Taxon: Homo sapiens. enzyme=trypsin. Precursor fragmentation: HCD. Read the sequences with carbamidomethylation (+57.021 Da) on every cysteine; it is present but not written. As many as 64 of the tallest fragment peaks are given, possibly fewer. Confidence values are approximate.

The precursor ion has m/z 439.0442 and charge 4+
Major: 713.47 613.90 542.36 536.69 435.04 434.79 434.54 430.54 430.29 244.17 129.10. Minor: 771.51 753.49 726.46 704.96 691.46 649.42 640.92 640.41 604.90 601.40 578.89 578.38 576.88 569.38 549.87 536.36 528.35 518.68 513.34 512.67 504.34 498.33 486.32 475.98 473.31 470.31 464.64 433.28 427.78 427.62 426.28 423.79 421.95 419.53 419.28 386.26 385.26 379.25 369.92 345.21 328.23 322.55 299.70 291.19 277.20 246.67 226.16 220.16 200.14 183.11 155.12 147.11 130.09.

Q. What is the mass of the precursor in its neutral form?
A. Evaluating 4 × (m/z − 1.00728) gives 1752.148 Da.

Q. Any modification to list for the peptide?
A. Nope.

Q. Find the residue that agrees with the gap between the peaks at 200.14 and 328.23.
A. With a residue mass of 128.09, lysine (K) matches the gap of 128.09.

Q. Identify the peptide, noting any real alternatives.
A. KAKKAAGAKKAVKKTPK [confident]

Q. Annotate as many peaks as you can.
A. {"y1-H2O": 129.10, "y1-NH3": 130.09, "y1": 147.11, "b2-NH3": 183.11, "b2": 200.14, "b4-NH3++": 220.16, "y2-H2O": 226.16, "y2": 244.17, "b6-NH3++": 291.19, "b6++": 299.70, "b3": 328.23, "y3": 345.21, "internal-GAKK": 385.26, "y7++": 386.26, "b9-NH3++": 419.28, "b13+++": 427.62, "b9++": 427.78, "y13+++": 433.28, "p-H2O++++": 434.54, "p-NH3++++": 434.79, "p-NH3++++ isotope": 435.04, "b14+++": 470.31, "y4": 473.31, "y14+++": 475.98, "y15+++": 518.68, "b16+++": 536.36, "b16+++ isotope": 536.69, "y16+++": 542.36, "y10++": 549.87, "y11-H2O++": 569.38, "b12++": 576.88, "y11++": 578.38, "y11++ isotope": 578.89, "y5": 601.40, "y12-H2O++": 604.90, "y12++": 613.90, "y13-H2O++": 640.41, "b13++": 640.92, "y13++": 649.42, "b14++": 704.96, "y14++": 713.47, "b8": 726.46, "y7-H2O": 753.49, "y7": 771.51}

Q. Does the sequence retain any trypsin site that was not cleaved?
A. 7 missed, following K1, K3, K4, K9, K10, K13 and K14.

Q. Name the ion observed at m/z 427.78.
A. m/z: 427.78 | Ion: b9++ | Description: the first 9 residues (KAKKAAGAK), charge 2+

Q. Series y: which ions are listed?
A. y1, y2, y3, y4, y5, y7, y10, y11, y12, y13, y14, y15 and y16.